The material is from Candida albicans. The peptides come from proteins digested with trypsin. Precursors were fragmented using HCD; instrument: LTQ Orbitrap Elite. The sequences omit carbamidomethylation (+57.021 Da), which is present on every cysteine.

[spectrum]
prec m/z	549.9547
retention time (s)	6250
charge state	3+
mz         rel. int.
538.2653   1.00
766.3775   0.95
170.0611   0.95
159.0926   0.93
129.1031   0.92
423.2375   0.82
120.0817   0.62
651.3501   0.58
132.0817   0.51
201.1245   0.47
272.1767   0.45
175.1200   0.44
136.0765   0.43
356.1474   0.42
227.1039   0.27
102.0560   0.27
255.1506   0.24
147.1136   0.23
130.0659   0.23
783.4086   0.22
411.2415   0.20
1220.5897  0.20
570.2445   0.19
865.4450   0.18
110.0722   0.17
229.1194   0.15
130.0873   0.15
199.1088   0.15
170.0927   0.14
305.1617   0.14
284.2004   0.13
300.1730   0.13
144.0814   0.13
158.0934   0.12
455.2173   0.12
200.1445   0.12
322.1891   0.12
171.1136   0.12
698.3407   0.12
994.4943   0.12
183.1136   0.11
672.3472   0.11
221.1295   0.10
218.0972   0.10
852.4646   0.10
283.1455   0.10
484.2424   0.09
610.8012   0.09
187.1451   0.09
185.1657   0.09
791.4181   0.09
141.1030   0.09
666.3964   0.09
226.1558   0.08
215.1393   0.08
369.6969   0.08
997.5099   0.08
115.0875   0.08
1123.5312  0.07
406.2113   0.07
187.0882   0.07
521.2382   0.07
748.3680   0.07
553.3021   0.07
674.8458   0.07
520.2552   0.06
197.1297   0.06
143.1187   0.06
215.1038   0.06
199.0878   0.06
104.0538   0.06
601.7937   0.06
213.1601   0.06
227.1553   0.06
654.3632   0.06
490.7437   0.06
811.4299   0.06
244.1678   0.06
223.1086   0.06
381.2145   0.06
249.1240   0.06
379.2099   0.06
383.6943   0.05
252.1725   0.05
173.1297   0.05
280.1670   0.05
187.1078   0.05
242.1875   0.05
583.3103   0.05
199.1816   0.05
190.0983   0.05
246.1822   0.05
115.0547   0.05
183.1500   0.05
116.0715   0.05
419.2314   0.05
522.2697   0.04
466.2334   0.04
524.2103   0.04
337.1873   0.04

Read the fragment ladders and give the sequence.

The precursor, m/z 549.9547 with charge state 3+, has neutral mass 1646.842 Da.

y series read C-terminus first; origin at water plus a proton (19.018):
y1 175.1200: +156.1022 = R
y2 322.1891: +147.0691 = F
y3 423.2375: +101.0484 = T
y4 538.2653: +115.0278 = D
y5 651.3501: +113.0848 = L/I
y6 766.3775: +115.0274 = D
y7 865.4450: +99.0675 = V
y8 994.4943: +129.0493 = E
y9 1123.5312: +129.0369 = E
y10 1220.5897: +97.0585 = P
Remaining mass between the last y ion and MH+: 427.26 = unidentified residues

b series, reading in from the N-terminus, initial value a proton (1.007):
b2 300.1730: +299.1657 = a gap that may be L/I + W (this step gives no order)
b(n) 654.3632: +354.1902 = unidentified residues
b(n) 783.4086: +129.0454 = E
b(n) 997.5099: +214.1013 = a gap that may be D + V (this step gives no order)

Across the two ladders, b 300.1730 to the complement of y 1220.5897: 128.09 = K

Result: [299.1657]KPEEVDLDTFR, incomplete where a mass is shown. L = Leu or Ile.

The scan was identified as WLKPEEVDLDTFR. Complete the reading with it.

- WL: calculated 299.163, observed 299.1657
Total: 1646.830 Da calculated, 1646.842 Da from the precursor.

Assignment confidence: 99%
Labelled peaks: E immonium at 102.0560 | F immonium at 120.0817 | y1-17 at 158.0934 | W immonium at 159.0926 | y1 at 175.1200 | VD-28 internal at 187.1078 | PE-28 internal at 199.1088 | EV-28 internal at 201.1245 | VD internal at 215.1038 | TF-28 internal at 221.1295 | KP internal at 226.1558 | PE internal at 227.1039 | EV internal at 229.1194 | LK internal at 242.1875 | TF internal at 249.1240 | a2 at 272.1767 | b2 at 300.1730 | y2-17 at 305.1617 | y2 at 322.1891 | PEE internal at 356.1474 | y6^2 at 383.6943 | y3-17 at 406.2113 | b3-17 at 411.2415 | y3 at 423.2375 | PEEV internal at 455.2173 | KPEE internal at 484.2424 | b8-17^2 at 490.7437 | y4-18 at 520.2552 | y4-17 at 521.2382 | y4 at 538.2653 | PEEVD internal at 570.2445 | y10-18^2 at 601.7937 | y10^2 at 610.8012 | y5 at 651.3501 | b5 at 654.3632 | y11^2 at 674.8458 | y6-18 at 748.3680 | y6 at 766.3775 | b6 at 783.4086 | y7 at 865.4450 | y8 at 994.4943 | b8 at 997.5099 | y9 at 1123.5312 | y10 at 1220.5897